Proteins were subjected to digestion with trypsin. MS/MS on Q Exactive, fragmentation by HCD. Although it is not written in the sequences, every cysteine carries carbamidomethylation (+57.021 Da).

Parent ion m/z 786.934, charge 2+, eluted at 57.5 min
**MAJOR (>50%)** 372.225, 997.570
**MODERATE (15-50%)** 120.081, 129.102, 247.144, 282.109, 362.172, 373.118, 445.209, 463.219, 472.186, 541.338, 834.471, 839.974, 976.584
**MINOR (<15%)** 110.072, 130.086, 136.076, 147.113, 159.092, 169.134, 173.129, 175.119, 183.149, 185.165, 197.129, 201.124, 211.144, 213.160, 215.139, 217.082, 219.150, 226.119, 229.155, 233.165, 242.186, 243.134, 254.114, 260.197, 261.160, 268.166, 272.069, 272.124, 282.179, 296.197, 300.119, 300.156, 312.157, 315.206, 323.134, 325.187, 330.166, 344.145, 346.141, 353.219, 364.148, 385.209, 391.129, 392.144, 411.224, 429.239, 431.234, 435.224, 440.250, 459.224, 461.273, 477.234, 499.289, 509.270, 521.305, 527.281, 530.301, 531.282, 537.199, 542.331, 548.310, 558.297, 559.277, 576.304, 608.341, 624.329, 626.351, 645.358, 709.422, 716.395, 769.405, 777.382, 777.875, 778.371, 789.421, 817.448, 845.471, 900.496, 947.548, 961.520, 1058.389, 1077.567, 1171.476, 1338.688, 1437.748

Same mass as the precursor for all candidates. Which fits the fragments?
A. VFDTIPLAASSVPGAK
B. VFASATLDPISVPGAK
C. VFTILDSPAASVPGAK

A = VFDTIPLAASSVPGAK. Matched ions (b and y): 10 for A, 3 for B and 4 for C.

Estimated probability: 0.99
Matched peaks:
mz,ion
147.113,y1
372.225,y4
645.358,y7
716.395,y8
997.570,y11
499.289,y11(2+)
247.144,b2
362.172,b3
463.219,b4
576.304,b5
129.102,y1-H2O
130.086,y1-NH3
201.124,y2-NH3
445.209,b4-H2O
558.297,b5-H2O
219.150,a2
435.224,a4
548.310,a5
226.119,int. PGA
312.157,int. DTI-H2O
325.187,int. VPGA
330.166,int. DTI
346.141,int. FDT-H2O
353.219,int. PLAA
364.148,int. FDT
440.250,int. PLAAS
477.234,int. FDTI
527.281,int. PLAASS
120.081,imm F